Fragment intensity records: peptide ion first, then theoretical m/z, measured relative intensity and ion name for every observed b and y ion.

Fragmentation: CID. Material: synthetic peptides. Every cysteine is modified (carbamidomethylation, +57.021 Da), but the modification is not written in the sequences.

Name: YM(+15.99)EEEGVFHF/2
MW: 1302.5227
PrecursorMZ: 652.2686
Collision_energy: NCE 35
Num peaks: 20
303.145 7 y2
311.106 19 b2
368.177 1 y6++
440.149 10 b3
450.214 20 y3
497.219 3 y8++
549.282 7 y4
569.191 13 b4
569.729 100 b9++
570.737 29 y9++
606.303 22 y5
698.234 7 b5
735.346 14 y6
755.255 4 b6
854.324 10 b7
864.389 11 y7
993.431 52 y8
1001.392 4 b8
1138.451 6 b9
1140.467 4 y9

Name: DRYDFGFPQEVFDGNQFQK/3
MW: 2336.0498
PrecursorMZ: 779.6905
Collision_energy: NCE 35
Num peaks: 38
275.171 2 y2
422.240 13 y3
451.196 3 b7++
492.233 8 y8++
499.722 1 b8++
541.767 6 y9++
550.226 8 b4
563.751 3 b9++
606.288 4 y10++
628.273 39 b10++
664.341 15 y5
670.318 3 y11++
677.807 96 b11++
697.294 8 b5
718.844 100 y12++
721.363 33 y6
751.341 48 b12++
754.315 7 b6
792.378 3 y13++
808.854 22 b13++
820.889 4 y14++
836.390 37 y7
837.365 23 b14++
894.423 14 y15++
901.384 86 b7
951.936 1 y16++
958.416 40 b16++
983.458 62 y8
998.437 2 b8
1031.950 25 b17++
1033.468 9 y17++
1082.526 11 y9
1095.979 94 b18++
1126.495 5 b9
1211.569 5 y10
1255.538 7 b10
1354.606 6 b11
1436.680 1 y12

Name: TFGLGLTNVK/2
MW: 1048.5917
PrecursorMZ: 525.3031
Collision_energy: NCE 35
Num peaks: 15
249.123 22 b2
306.145 15 b3
360.224 4 y3
401.245 5 y8++
419.229 18 b4
461.272 14 y4
474.779 5 y9++
476.250 3 b5
574.356 8 y5
589.334 5 b6
631.377 61 y6
690.382 2 b7
744.461 8 y7
801.483 100 y8
903.493 3 b9